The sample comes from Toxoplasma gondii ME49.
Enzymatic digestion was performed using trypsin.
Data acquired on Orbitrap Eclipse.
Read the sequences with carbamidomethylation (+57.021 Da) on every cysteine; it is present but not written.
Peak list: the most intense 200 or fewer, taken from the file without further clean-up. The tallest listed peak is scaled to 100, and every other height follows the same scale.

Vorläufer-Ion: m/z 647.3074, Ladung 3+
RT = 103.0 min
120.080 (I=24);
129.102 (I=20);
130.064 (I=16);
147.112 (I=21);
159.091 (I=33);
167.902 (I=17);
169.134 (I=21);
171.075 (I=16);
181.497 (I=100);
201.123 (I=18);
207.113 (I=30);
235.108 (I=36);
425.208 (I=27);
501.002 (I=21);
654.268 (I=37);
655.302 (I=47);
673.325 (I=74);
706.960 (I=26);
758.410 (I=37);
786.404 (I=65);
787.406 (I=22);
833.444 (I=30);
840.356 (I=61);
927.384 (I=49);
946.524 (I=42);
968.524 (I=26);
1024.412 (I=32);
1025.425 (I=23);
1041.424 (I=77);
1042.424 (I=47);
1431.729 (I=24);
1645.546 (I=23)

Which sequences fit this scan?
TPIMTELINSWNDYDK
How sure: 99%

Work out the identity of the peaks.
129.102 -> y1-H2O, 147.112 -> y1, 159.091 -> Imm-W, 425.208 -> y3, 654.268 -> y5, 655.302 -> b6-H2O, 673.325 -> b6, 758.410 -> a7, 786.404 -> b7, 787.406 -> b7 M+1, 840.356 -> y6, 927.384 -> y7, 1024.412 -> y8-NH3, 1041.424 -> y8, 1042.424 -> y8 M+1

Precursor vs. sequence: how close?
The m/z calculates to 647.3084, so the error is -1.5 ppm.

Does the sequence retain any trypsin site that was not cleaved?
Missed sites: 0.

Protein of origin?
Anonymous antigen-1, putative (TGME49_312630, S8ERI9), residues 1838 to 1853.